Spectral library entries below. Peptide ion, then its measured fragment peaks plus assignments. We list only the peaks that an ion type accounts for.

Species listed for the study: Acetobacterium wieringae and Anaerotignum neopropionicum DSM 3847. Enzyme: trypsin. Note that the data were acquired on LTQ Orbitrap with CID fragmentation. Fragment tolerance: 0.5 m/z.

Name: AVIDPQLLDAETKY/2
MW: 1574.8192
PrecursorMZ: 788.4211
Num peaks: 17
309.9 344 y2
411.4 372 y3 or y7-H2O++
476.7 213 y8++
589.5 401 y10++
596.2 201 a6
624.2 205 b6
703.5 359 y12++
726.2 521 y6
752.7 296 y13++
779.6 999 p-H2O++
839.5 246 y7
850.4 692 b8
1036.5 310 b10
1165.4 420 b11
1177.7 559 y10
1292.5 845 y11
1405.7 362 y12
Reliability: 0.99